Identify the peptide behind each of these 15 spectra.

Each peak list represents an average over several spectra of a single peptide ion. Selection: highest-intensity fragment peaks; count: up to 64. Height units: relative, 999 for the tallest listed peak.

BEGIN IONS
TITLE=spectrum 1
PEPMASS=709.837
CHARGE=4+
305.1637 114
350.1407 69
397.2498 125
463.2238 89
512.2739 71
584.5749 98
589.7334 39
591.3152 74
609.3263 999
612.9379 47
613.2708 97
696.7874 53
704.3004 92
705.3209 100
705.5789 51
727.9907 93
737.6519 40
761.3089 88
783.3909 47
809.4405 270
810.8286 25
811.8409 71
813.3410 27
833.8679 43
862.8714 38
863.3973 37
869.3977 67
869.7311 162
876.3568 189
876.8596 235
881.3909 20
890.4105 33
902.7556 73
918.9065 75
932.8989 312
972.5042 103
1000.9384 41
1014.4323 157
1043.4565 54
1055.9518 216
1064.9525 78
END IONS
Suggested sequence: MVDVGHKEEMDHVDELYTVPDHLK, 90%
Matched peaks:
305.1637 → y5++
350.1407 → int. PDH
397.2498 → y3+
463.2238 → int. PDHL
512.2739 → y4+
584.5749 → b15+++
591.3152 → y5-H2O+
609.3263 → y5+
705.3209 → precursor-H2O++++
705.5789 → precursor-H2O++++ isotope
783.3909 → y13++
809.4405 → y7+
811.8409 → b14++
869.3977 → y22+++
869.7311 → y22+++ isotope
876.3568 → b15++
876.8596 → b15++ isotope
932.8989 → b16++
972.5042 → y8+
1014.4323 → b17++
1055.9518 → b18-H2O++
1064.9525 → b18++

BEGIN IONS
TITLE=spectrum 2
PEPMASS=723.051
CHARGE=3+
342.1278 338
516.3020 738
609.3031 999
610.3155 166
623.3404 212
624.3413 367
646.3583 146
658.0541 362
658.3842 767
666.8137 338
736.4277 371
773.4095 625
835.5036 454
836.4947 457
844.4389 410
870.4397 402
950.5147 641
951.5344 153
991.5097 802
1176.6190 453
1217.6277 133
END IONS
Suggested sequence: PNLANLLVDPEFAQEIIDR, 90%
Matched peaks:
342.1278 → int. DPE
516.3020 → y4+
609.3031 → y10++
623.3404 → b6+
666.8137 → y11++
736.4277 → b7+
773.4095 → y6+
835.5036 → b8+
836.4947 → b8+ isotope
844.4389 → y7+
950.5147 → b9+
991.5097 → y8+
1176.6190 → b11+
1217.6277 → y10+

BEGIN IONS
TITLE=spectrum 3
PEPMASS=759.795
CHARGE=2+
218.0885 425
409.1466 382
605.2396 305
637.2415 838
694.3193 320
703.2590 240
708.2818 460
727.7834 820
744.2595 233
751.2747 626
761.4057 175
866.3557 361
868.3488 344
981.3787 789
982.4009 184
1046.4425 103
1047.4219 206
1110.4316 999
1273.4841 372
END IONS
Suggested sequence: NMYEDGDEDM(ox)KR, 90%
Matched peaks:
218.0885 → a2+
409.1466 → b3+
605.2396 → y10-CH4SO++
637.2415 → y10++
694.3193 → y5+
727.7834 → precursor-CH4SO++
751.2747 → precursor-NH3++
866.3557 → y7+
981.3787 → y8+
1110.4316 → y9+
1273.4841 → y10+

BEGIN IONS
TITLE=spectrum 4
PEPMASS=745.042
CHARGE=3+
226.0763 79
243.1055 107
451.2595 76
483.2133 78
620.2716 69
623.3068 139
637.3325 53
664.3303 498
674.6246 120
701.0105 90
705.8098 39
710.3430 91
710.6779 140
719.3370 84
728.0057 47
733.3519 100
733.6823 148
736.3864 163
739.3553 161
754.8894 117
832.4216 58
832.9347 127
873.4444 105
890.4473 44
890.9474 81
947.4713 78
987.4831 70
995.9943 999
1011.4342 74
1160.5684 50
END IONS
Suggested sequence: NQPNDGVHVLSAQHLGDLYR, 90%
Matched peaks:
226.0763 → b2-NH3+
243.1055 → b2+
451.2595 → y3+
483.2133 → int. PNDGV
620.2716 → int. PNDGVH
623.3068 → y5+
664.3303 → y18+++
736.3864 → y6+
739.3553 → precursor-NH3+++
754.8894 → y13++
832.9347 → y15++
873.4444 → y7+
890.4473 → y16++
890.9474 → y16++ isotope
947.4713 → y17++
987.4831 → y18-NH3++
995.9943 → y18++

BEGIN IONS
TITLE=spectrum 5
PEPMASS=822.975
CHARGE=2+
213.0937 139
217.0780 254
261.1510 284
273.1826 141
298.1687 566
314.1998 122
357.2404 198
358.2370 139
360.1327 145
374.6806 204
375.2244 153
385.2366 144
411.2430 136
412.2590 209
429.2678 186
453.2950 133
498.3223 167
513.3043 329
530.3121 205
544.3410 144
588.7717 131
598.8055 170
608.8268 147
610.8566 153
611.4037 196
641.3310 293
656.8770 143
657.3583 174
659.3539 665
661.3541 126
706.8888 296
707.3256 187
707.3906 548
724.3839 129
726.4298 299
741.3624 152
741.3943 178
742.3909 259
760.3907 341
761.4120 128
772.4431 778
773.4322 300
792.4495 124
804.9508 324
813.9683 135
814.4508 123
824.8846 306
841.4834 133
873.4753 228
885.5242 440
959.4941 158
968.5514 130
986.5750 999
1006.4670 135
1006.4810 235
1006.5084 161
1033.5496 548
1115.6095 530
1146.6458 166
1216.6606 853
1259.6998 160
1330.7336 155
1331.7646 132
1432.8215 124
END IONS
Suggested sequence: LTTLTETILDAVINK, 99%
Matched peaks:
261.1510 → y2+
298.1687 → b3-H2O+
411.2430 → b4-H2O+
429.2678 → b4+
530.3121 → b5+
544.3410 → y5+
608.8268 → y11++
641.3310 → b6-H2O+
656.8770 → y12-NH3++
659.3539 → b6+
706.8888 → y13-H2O++
707.3906 → y13-NH3++
742.3909 → b7-H2O+
760.3907 → b7+
772.4431 → y7+
813.9683 → precursor-H2O++
814.4508 → precursor-NH3++
873.4753 → b8+
885.5242 → y8+
968.5514 → b9-H2O+
986.5750 → b9+
1115.6095 → y10+
1216.6606 → y11+

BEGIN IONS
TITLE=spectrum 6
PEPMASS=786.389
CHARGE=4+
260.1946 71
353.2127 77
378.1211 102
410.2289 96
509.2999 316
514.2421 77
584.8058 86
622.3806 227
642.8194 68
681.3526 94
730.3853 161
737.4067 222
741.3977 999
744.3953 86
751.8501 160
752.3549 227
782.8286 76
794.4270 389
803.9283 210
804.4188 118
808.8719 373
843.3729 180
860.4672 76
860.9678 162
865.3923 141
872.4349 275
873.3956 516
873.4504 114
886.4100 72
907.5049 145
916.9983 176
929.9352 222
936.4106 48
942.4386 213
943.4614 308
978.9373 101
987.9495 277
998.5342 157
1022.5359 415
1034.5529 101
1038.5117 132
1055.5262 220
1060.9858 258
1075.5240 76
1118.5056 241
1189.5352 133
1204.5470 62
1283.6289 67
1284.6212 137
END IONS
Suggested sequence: PLGAAVLDGIDFDIENGQSAHYDDLANALK, 90%
Matched peaks:
260.1946 → y2+
378.1211 → int. DFD
410.2289 → b5+
509.2999 → b6+
622.3806 → b7+
737.4067 → b8+
751.8501 → y14++
752.3549 → y14++ isotope
794.4270 → b9+
808.8719 → y15++
873.3956 → y16++
907.5049 → b10+
929.9352 → y17++
978.9373 → y18-NH3++
1022.5359 → b11+
1060.9858 → b21++
1118.5056 → y20++
1284.6212 → b13+

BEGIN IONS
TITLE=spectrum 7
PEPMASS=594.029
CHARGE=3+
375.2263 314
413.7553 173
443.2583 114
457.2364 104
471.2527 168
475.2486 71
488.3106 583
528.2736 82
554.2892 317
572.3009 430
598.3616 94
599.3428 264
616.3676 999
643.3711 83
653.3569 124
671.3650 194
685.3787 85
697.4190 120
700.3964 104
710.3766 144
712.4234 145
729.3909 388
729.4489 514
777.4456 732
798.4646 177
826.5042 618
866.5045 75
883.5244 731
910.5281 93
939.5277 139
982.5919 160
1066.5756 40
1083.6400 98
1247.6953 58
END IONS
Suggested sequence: LLPPIYTVGPLQLTVR, 99%
Matched peaks:
375.2263 → y3+
413.7553 → y7++
471.2527 → int. PPIY
475.2486 → int. PIYT
488.3106 → y4+
572.3009 → int. PPIYT
598.3616 → y5-H2O+
599.3428 → y5-NH3+
616.3676 → y5+
671.3650 → int. PPIYTV
697.4190 → b6+
712.4234 → y6-NH3+
729.4489 → y6+
777.4456 → y14++
798.4646 → b7+
826.5042 → y7+
866.5045 → y8-NH3+
883.5244 → y8+
982.5919 → y9+
1083.6400 → y10+

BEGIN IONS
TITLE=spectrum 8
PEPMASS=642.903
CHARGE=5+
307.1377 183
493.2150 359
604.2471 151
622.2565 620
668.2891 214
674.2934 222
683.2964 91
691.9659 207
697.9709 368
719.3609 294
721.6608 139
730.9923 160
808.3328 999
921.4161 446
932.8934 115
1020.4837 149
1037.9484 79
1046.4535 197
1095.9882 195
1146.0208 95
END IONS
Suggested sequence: LNFDAFHGDKDHGGVHDGTAVVLWEWC(cam)K, 90%
Matched peaks:
307.1377 → y2+
493.2150 → y3+
604.2471 → y4-H2O+
622.2565 → y4+
674.2934 → b19+++
697.9709 → b20+++
730.9923 → b21+++
808.3328 → y5+
921.4161 → y6+
1020.4837 → y7+
1037.9484 → b20-NH3++
1046.4535 → b20++
1095.9882 → b21++
1146.0208 → y20-H2O++

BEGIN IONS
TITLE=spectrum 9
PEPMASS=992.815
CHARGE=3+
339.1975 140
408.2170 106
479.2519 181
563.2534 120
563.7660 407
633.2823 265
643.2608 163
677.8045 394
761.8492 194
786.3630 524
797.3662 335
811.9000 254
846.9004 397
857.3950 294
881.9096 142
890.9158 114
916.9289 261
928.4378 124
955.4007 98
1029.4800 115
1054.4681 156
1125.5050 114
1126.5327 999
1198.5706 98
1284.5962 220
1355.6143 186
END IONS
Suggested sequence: PAASNDSPSQVASAAPAAVSAPTAAPAEDAAGR, 90%
Matched peaks:
339.1975 → int. PAAV
563.7660 → y12++
643.2608 → b7+
786.3630 → y8+
811.9000 → y18++
857.3950 → y9+
928.4378 → y10+
955.4007 → b10+
1029.4800 → y11+
1054.4681 → b11+
1125.5050 → b12+
1126.5327 → y12+
1284.5962 → y14+

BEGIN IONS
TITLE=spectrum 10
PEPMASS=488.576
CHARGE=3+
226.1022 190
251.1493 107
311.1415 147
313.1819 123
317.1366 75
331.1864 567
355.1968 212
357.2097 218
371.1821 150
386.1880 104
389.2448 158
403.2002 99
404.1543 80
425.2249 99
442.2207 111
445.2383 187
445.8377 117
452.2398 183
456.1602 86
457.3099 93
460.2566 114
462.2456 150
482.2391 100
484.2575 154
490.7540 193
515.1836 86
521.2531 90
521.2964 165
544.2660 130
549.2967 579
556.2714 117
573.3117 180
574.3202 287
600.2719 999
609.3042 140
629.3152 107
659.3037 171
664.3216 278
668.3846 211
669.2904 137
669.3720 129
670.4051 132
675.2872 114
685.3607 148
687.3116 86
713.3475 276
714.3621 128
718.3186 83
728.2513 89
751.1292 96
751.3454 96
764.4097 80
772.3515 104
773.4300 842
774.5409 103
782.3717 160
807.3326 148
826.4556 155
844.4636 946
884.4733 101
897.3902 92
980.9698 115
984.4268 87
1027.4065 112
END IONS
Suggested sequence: LHYADLSDSSSLR, 90%
Matched peaks:
251.1493 → b2+
445.2383 → y4-NH3+
549.2967 → y5+
600.2719 → b5+
664.3216 → y6+
685.3607 → a6+
713.3475 → b6+
714.3621 → b6+ isotope
751.3454 → y7+
782.3717 → b7-H2O+
897.3902 → b8-H2O+
984.4268 → b9-H2O+

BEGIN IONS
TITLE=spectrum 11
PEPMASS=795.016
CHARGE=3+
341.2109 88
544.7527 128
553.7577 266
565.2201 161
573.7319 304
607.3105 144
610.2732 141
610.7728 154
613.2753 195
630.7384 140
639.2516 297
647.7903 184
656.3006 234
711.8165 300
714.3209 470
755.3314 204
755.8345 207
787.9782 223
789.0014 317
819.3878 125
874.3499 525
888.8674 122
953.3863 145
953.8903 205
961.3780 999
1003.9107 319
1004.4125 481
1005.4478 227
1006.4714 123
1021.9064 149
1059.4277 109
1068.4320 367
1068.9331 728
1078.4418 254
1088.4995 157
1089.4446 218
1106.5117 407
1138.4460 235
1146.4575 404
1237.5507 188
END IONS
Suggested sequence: NLLEHPDWTMGQSC(cam)TDSYTK, 99%
Matched peaks:
341.2109 → b3+
544.7527 → b9-H2O++
553.7577 → b9++
565.2201 → y10-NH3++
573.7319 → y10++
607.3105 → b5+
610.2732 → b10-H2O++
610.7728 → b10-NH3++
613.2753 → y5+
630.7384 → y11-NH3++
639.2516 → y11++
647.7903 → b11++
711.8165 → b12++
714.3209 → y6+
755.3314 → b13++
755.8345 → b13++ isotope
789.0014 → precursor-H2O+++
819.3878 → b7+
874.3499 → y7+
961.3780 → y8+
1021.9064 → y17++
1059.4277 → b18-H2O++
1068.4320 → b18++
1068.9331 → b18++ isotope
1078.4418 → y18++
1088.4995 → b9-H2O+
1089.4446 → y9+
1106.5117 → b9+
1146.4575 → y10+
1237.5507 → b10+

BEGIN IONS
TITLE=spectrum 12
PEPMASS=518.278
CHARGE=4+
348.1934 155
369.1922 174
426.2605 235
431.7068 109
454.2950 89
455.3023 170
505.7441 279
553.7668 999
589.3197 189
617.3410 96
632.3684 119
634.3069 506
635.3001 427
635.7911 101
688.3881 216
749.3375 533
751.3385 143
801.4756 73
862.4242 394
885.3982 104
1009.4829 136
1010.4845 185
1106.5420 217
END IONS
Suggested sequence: LVAAVAYLYPFLDGAHHGR, 99%
Matched peaks:
369.1922 → y3+
431.7068 → y8++
454.2950 → b5+
553.7668 → y10++
634.3069 → y6+
635.3001 → y11++
635.7911 → y11++ isotope
688.3881 → b7+
749.3375 → y7+
801.4756 → b8+
862.4242 → y8+
1009.4829 → y9+
1106.5420 → y10+

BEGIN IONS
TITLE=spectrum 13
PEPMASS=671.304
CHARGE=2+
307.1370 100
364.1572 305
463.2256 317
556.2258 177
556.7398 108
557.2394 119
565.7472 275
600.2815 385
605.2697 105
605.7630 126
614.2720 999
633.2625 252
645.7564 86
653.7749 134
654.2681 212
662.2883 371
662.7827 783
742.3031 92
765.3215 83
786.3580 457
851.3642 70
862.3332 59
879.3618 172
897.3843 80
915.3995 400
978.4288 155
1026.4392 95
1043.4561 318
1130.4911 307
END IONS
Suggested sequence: NPSQEWHVGC(cam)K, 99%
Matched peaks:
307.1370 → y2+
364.1572 → y3+
463.2256 → y4+
556.2258 → b5+
556.7398 → y9-H2O++
557.2394 → y9-NH3++
565.7472 → y9++
600.2815 → y5+
605.2697 → y10-H2O++
605.7630 → y10-NH3++
614.2720 → y10++
662.2883 → precursor-H2O++
662.7827 → precursor-NH3++
742.3031 → b6+
765.3215 → int. PSQEWH
786.3580 → y6+
851.3642 → a7+
862.3332 → b7-NH3+
879.3618 → b7+
897.3843 → y7-H2O+
915.3995 → y7+
978.4288 → b8+
1043.4561 → y8+
1130.4911 → y9+

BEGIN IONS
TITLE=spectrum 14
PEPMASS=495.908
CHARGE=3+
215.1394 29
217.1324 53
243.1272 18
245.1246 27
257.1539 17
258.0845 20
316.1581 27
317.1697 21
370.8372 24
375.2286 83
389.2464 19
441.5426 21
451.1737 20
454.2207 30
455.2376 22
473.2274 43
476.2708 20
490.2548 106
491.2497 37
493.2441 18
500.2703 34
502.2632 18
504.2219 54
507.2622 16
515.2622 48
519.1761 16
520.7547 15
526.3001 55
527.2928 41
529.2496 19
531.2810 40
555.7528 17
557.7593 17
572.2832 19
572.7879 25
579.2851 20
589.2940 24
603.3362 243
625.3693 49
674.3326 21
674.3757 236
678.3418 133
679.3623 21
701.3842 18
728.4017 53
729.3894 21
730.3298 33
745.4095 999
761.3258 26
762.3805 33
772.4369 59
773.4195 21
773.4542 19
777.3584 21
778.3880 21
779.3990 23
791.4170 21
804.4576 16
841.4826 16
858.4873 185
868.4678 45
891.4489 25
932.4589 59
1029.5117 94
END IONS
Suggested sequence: MNPNPC(cam)FVHITR, 90%
Matched peaks:
389.2464 → y3+
515.2622 → y8++
526.3001 → y4+
572.2832 → y9++
572.7879 → y9++ isotope
625.3693 → y5+
772.4369 → y6+
932.4589 → y7+
1029.5117 → y8+

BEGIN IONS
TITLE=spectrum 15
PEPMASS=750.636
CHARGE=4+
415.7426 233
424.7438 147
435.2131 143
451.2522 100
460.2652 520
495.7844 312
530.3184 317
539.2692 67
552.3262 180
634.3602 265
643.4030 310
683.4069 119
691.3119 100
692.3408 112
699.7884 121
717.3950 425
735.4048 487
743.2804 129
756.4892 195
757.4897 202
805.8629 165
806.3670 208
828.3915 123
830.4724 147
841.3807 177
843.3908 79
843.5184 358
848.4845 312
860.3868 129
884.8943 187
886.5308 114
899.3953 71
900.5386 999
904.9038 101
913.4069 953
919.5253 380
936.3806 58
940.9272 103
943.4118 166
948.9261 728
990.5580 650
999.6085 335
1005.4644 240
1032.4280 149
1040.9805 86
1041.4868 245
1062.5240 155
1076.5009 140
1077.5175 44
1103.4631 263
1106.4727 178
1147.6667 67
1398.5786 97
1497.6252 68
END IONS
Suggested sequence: LHAQALTLAALAGSALVEYYDHQQGSGSK, 99%
Matched peaks:
415.7426 → b8-H2O++
424.7438 → b8++
435.2131 → y5+
451.2522 → b9-H2O++
460.2652 → b9++
495.7844 → b10++
552.3262 → b11++
634.3602 → b6+
699.7884 → y12++
717.3950 → b7-H2O+
735.4048 → b7+
805.8629 → y14++
806.3670 → y14++ isotope
828.3915 → y8+
830.4724 → b8-H2O+
841.3807 → y15++
848.4845 → b8+
884.8943 → y16++
904.9038 → y17-NH3++
913.4069 → y17++
919.5253 → b9+
943.4118 → y9+
948.9261 → y18++
990.5580 → b10+
1005.4644 → y19++
1040.9805 → y20++
1076.5009 → y21++
1106.4727 → y10+
1398.5786 → y12+
1497.6252 → y13+

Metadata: Biological source: Zea mays. The data were collected using CID fragmentation.